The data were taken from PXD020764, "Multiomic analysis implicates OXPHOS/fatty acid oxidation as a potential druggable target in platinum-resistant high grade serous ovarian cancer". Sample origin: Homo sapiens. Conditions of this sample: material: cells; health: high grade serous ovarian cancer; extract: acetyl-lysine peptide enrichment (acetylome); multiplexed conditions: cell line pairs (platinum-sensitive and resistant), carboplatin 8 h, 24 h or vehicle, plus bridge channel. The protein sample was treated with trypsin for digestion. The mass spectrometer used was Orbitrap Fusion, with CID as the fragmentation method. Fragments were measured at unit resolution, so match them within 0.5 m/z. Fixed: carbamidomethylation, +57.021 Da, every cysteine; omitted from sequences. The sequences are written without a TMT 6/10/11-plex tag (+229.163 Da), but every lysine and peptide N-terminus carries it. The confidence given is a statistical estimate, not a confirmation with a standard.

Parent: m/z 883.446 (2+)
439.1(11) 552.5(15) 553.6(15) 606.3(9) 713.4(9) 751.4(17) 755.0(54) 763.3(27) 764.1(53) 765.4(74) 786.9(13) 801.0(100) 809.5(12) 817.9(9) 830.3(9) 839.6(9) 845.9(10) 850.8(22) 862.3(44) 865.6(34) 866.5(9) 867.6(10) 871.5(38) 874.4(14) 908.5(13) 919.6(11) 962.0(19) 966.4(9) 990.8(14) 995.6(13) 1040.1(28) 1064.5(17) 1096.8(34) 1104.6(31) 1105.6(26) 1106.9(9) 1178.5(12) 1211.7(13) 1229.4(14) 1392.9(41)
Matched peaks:
- 809.5: b5
- 908.5: b6 +V
- 995.6: b7 +S
- 1392.9: b10 +SFY
- 765.4: b11++ +H
- 801.0: b12++ +A
- 1064.5: b8-H2O
- 1211.7: b9-H2O
- 874.4: prec-H2O++
ID: AIMTYVSSFYHAF (0.99)
Formula: C82[13C]4H121N16[15N]O21S; Monoisotopic mass: 1764.8748 Da; Termini: one end was not made by the enzyme; Residues whose order the peaks leave open: A1-Y5, S8-Y10